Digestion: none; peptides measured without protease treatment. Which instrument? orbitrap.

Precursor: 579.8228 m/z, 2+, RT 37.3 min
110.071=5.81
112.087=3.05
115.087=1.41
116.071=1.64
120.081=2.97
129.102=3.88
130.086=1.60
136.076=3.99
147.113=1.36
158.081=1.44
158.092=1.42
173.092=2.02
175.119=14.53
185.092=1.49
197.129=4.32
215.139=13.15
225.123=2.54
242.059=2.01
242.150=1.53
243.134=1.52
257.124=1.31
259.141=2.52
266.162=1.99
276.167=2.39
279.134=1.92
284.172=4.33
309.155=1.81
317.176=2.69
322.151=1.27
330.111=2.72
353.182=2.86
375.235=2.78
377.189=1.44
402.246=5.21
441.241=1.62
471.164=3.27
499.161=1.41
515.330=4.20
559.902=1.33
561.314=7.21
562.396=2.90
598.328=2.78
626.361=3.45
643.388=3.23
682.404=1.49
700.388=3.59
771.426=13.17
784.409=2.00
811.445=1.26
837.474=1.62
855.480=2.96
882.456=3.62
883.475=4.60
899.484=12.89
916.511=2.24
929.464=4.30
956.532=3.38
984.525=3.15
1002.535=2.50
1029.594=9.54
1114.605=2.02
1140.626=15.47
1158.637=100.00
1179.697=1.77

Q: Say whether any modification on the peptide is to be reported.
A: No modification to report.

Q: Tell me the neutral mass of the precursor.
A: 1157.631 Da, i.e. (m/z − 1.00728) × 2.

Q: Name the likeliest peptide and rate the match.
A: ELQARWVTR
ID confidence: 0.99

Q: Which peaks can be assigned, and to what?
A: 175.119 y1; 276.167 y2; 375.235 y3; 561.314 y4; 916.511 y7; 1029.594 y8; 243.134 b2; 598.328 b5; 784.409 b6; 883.475 b7; 984.525 b8; 158.092 y1-NH3; 259.141 y2-NH3; 700.388 y5-NH3; 771.426 y6-NH3; 899.484 y7-NH3; 225.123 b2-H2O; 353.182 b3-H2O; 215.139 a2; 855.480 a7; 956.532 a8; 1158.637 precursor; 112.087 immonium R-NH3